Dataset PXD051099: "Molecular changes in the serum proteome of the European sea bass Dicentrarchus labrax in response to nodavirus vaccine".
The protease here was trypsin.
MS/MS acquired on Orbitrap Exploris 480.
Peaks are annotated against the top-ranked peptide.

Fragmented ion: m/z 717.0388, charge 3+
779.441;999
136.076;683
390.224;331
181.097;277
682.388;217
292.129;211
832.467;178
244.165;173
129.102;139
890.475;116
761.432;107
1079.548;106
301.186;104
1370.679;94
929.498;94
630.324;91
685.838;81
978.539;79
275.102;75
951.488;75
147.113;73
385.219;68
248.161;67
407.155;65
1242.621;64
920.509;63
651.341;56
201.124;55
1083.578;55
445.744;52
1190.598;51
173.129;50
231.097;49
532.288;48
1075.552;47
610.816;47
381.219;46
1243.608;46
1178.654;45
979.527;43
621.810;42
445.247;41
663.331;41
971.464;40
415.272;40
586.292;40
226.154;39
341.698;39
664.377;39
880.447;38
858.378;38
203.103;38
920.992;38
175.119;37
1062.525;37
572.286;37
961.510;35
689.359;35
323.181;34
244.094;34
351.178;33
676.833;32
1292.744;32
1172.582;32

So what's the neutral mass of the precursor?
2148.095 Da, found by subtracting 1.00728 from the m/z and multiplying the difference by 3.

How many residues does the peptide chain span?
19 residues in total.

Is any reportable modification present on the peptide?
No modification to report.

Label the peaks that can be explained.
| m/z | ion |
|---|---|
| 147.113 | y1 |
| 248.161 | y2 |
| 385.219 | y3 |
| 682.388 | y6 |
| 341.698 | y6^2+ |
| 779.441 | y7 |
| 390.224 | y7^2+ |
| 978.539 | y9 |
| 1178.654 | y11 |
| 929.498 | y17^2+ |
| 292.129 | b2 |
| 407.155 | b3 |
| 858.378 | b7 |
| 971.464 | b8 |
| 586.292 | b10^2+ |
| 1242.621 | b11 |
| 621.810 | b11^2+ |
| 1370.679 | b12 |
| 685.838 | b12^2+ |
| 951.488 | b17^2+ |
| 129.102 | y1-18 |
| 664.377 | y6-18 |
| 761.432 | y7-18 |
| 381.219 | y7-18^2+ |
| 890.475 | y8-17 |
| 445.247 | y8-18^2+ |
| 445.744 | y8-17^2+ |
| 961.510 | y9-17 |
| 920.992 | y17-17^2+ |
| 275.102 | b2-17 |
| 676.833 | b12-18^2+ |
| 173.129 | internal-LS-28 |
| 201.124 | internal-LS |
| 244.094 | internal-QD |
| 532.288 | internal-PPSLH |
| 136.076 | immonium Y |

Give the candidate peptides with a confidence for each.
YQDADHKLSLAQPPSLHTK
Assignment confidence: firm, 99%

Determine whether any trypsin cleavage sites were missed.
n = 1; after K7.

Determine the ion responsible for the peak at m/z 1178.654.
The peak at m/z 1178.654 is y11: the last 11 residues (SLAQPPSLHTK), charge 1+.

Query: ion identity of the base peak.
m/z 779.441, ion y7, the last 7 residues (PPSLHTK), charge 1+.

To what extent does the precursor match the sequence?
Expected m/z 717.0394; deviation -0.8 ppm.